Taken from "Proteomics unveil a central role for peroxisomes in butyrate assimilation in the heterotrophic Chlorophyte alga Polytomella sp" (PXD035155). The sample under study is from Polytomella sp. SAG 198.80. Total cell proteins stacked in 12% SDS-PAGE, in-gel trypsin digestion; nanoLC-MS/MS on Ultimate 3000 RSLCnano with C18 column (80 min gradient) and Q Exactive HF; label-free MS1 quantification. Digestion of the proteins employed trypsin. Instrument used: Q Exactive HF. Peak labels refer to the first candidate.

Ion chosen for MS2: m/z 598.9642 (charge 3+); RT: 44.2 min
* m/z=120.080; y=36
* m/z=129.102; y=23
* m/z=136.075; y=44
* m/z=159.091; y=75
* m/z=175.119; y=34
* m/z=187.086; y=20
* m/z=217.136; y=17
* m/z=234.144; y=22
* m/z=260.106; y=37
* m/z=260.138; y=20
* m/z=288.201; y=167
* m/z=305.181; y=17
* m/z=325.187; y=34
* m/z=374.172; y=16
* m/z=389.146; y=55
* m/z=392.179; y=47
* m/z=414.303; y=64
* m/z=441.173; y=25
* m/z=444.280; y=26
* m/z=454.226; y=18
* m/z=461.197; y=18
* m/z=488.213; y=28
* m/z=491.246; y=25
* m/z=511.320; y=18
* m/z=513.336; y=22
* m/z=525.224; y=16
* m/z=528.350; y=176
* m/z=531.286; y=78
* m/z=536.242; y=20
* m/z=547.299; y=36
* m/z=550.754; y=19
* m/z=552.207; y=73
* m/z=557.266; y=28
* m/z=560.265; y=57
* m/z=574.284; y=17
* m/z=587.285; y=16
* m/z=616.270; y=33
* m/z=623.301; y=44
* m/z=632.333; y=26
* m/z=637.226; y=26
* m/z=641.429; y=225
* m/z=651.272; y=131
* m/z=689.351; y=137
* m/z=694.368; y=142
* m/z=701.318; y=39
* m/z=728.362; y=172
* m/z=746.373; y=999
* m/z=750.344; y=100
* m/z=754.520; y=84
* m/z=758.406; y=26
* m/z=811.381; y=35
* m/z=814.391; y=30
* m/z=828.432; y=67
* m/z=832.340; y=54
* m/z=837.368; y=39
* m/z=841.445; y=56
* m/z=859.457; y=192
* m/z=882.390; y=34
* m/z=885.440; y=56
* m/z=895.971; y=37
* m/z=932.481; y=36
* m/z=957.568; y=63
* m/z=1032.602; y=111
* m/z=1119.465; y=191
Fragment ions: 746.373 (y8); 859.457 (y9); 728.362 (y8-H2O); 288.201 (y2); 689.351 (y7); 651.272 (b5); 750.344 (b6); 531.286 (y5); 159.091 (W immonium); 552.207 (int C[Carbamidomethyl]VEY); 841.445 (y9-H2O); 389.146 (int C[Carbamidomethyl]VE); 392.179 (int VEY); 136.075 (Y immonium); 260.106 (b2); 175.119 (y1); 488.213 (b4); 632.333 (y6); 491.246 (int VEYV); 374.172 (int VEY-H2O)
Proposed sequence: VC[Carbamidomethyl]VEYVWIGGTGADLR
Conf.: 0.98
PTMs: carbamidomethylation on C2 | Chemical formula: C80H123N21O24S | Theoretical neutral mass: 1793.8771 Da | Error: -3.5 ppm | Share of listed intensity explained: 54% | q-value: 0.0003 | Source protein: Glutamine synthetase (PPAR00522_LOCUS9439, A0A7S0YJ23) | Position in protein: 39-54